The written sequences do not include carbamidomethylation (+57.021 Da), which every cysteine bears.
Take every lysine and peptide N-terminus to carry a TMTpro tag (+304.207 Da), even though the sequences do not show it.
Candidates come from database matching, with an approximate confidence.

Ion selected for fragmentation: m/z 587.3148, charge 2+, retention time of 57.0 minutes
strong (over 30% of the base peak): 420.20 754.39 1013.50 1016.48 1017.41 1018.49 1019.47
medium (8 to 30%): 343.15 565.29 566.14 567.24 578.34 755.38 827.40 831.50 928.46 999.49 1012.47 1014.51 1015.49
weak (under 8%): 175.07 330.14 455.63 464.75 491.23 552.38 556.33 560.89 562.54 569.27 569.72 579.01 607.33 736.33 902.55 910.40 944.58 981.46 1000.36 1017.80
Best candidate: DFPYTAR - near certain, 99%
PTMs: only the fixed ones
Bonds covered: 5 of 6
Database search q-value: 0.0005
Protein: Uncharacterized protein (KY5_6476c, A0A291QJ32)
Location: 12-18
Species: Streptomyces formicae
Fragment assignments:
ion	m/z
y1	175.07
y3-NH3	330.14
b1	420.20
b2	567.24
precursor-H2O²⁺	578.34
y5	607.33
y6-H2O	736.33
y6	754.39
y6 iso1	755.38
b4	827.40
b5-H2O	910.40
b5	928.46
b6-H2O	981.46
b6	999.49
b6 iso1	1000.36

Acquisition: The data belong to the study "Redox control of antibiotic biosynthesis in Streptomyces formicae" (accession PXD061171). The biological source of the sample is Streptomyces formicae. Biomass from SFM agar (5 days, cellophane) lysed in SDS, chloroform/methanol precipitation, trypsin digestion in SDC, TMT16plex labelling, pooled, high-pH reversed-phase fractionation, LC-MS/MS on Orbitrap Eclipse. Conditions of this sample: material: whole-cell biomass; medium: SFM agar; time: 5 days growth. Peptides were produced with trypsin as the protease. Spectra were recorded on Orbitrap Eclipse using CID fragmentation. Fragment tolerance: 0.5 m/z.